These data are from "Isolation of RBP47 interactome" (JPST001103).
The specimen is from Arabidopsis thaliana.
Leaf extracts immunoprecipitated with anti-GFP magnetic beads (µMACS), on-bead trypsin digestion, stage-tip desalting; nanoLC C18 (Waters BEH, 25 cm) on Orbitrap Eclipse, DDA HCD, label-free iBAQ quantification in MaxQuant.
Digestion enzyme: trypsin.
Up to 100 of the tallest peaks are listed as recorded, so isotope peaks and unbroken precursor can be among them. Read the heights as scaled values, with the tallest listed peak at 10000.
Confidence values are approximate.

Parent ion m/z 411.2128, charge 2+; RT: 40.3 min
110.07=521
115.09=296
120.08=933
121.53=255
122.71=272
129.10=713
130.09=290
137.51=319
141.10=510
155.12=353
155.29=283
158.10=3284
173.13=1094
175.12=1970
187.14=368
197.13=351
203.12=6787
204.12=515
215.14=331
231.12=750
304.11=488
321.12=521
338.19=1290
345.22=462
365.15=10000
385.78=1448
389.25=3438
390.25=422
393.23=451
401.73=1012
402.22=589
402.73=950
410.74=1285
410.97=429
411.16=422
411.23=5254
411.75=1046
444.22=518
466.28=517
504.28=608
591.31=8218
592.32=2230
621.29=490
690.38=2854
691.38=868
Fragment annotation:
y1 +R	175.12
y3 +TL	389.25
y4 +D	504.28
y5 +S	591.31
y6 +V	690.38
b2 +MV	231.12
a2	203.12
int TL-CO	187.14
int TL-H2O	197.13
int TL	215.14
int SDT	304.11
a2 isotope	204.12
y3 isotope	390.25
y5 isotope	592.32
y6 isotope	691.38
Peptide matches:
  MVSDTLR, 99%
Elemental formula: C33H60N10O12S
Theoretical neutral mass: 820.4113 Da
Precursor mass error: -0.3 ppm
Share of listed intensity explained: 46%
Cleavages seen: 5 of 6
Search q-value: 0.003
Cleavage: one end was not made by the enzyme